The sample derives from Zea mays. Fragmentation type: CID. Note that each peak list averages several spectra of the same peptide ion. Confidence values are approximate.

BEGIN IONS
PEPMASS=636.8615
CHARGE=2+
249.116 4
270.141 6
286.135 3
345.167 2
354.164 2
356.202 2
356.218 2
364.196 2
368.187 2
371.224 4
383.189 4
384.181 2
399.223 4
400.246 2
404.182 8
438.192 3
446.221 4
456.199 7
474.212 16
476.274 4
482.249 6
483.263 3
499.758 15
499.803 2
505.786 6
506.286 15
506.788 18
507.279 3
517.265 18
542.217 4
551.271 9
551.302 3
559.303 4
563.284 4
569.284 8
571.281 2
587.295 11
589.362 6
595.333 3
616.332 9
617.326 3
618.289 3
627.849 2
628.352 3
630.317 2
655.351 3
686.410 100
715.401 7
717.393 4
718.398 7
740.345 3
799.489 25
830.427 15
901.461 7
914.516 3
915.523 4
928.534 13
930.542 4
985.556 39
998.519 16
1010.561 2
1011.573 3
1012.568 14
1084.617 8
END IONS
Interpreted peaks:
| m/z | ion |
|---|---|
| 686.410 | y6 |
| 985.556 | y9 |
| 799.489 | y7 |
| 474.212 | b5 |
| 928.534 | y8 |
| 587.295 | b6 |
| 569.284 | b6-H2O |
| 1084.617 | y10 |
| 456.199 | b5-H2O |
| 589.362 | y5 |
| 270.141 | b3-H2O |
| 559.303 | a6 |
| 446.221 | a5 |
| 399.223 | int. VGEI |
| 476.274 | y4 |
| 628.352 | prec-H2O^2 isotope |
| 286.135 | int. VGE |
| 400.246 | y7^2 |
| 627.849 | prec-H2O^2 |
| 345.167 | b4 |
Plausible peptides:
1. STVGEIPLLSTR - very high
Formula: C55H97N15O19 | Theoretical neutral mass: 1271.7085 Da | Intensity explained: 51%